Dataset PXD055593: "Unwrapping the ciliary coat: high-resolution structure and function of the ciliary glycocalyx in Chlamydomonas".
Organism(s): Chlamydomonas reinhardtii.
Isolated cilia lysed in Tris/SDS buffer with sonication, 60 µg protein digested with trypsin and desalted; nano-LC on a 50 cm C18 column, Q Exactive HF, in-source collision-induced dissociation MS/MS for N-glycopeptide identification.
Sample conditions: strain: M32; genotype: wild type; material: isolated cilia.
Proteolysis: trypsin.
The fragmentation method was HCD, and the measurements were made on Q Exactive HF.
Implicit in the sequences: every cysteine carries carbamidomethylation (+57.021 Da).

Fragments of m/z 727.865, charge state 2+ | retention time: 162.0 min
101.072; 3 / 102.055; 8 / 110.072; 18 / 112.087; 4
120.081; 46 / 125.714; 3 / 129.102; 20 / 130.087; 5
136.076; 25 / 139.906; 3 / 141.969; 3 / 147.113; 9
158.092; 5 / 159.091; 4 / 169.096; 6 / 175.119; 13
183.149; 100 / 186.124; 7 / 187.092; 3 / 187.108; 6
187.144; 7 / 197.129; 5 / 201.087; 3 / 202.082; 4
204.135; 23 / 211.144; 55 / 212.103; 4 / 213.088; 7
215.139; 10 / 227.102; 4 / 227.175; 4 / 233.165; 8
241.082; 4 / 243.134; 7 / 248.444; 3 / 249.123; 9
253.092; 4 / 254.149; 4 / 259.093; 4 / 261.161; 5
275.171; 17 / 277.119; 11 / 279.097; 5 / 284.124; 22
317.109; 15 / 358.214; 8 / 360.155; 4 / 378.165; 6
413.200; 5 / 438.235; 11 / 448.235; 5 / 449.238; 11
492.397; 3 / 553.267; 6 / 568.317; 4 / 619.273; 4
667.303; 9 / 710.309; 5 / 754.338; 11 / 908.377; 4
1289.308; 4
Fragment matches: imm E 102.06 | imm F 120.08 | y1-H2O 129.10 | y1-NH3 130.09 | imm Y 136.08 | y1 147.11 | a2 183.15 | y2-H2O 186.12 | y2-NH3 187.11 | int TL-CO 187.14 | int TL-H2O 197.13 | int SN 202.08 | y2 204.14 | b2 211.14 | int TL 215.14 | int LF-CO 233.17 | int FE-CO 249.12 | int LF 261.16 | y3 275.17 | int FE 277.12 | int DY 279.10 | int SND 317.11 | b3 358.21 | int FET-H2O 360.16 | int FET 378.17 | y4 438.24 | y5 553.27 | y6 667.30 | y7 754.34
Possible sequences:
1. PLFETLSNDYAGK - 99%
Formula: C66H99N15O22
Monoisotopic mass: 1453.7089 Da
Cleavages seen: 9 of 12
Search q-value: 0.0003
From protein: Thioredoxin H-type (TRXH, P80028)
Protein positions: 45-57
Taxon: Chlamydomonas reinhardtii
Measured neutral mass: 1453.715 Da
Cleavage: one end was not made by the enzyme